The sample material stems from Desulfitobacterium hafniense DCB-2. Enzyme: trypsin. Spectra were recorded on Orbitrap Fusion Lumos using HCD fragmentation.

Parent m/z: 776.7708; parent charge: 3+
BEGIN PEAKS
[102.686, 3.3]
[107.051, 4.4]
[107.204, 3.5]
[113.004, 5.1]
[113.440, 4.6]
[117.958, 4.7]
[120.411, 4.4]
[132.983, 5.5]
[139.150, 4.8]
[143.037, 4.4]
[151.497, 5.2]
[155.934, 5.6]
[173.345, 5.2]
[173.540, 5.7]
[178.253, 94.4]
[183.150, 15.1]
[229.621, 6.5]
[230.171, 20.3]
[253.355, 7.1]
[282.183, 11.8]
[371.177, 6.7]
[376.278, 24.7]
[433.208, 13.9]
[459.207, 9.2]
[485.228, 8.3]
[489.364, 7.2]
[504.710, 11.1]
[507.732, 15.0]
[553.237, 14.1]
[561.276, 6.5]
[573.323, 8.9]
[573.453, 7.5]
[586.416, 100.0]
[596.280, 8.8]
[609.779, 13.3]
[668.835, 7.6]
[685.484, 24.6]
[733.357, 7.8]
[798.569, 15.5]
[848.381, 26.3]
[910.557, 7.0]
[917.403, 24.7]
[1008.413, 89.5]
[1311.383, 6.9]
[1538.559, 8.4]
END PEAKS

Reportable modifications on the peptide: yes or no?
Yes, this peptide carries a TMT 6/10/11-plex tag on the N-terminus, carbamidomethylation on C4, carbamidomethylation on C6 and a TMT 6/10/11-plex tag on K17.

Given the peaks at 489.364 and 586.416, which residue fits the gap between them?
The step is 97.052; proline (P) has residue mass 97.053 and matches it.

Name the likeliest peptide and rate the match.
[TMT6plex]-QNTC[Carbamidomethyl]DC[Carbamidomethyl]PLAAAVIVPLK[TMT6plex]
P(correct): 99%

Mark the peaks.
230.171	tag ion
282.183	internal PLA
371.177	internal C[Carbamidomethyl]PL
376.278	y1
489.364	y2
573.323	b3
586.416	y3
685.484	y4
733.357	b4
798.569	y5
848.381	b5
1008.413	b6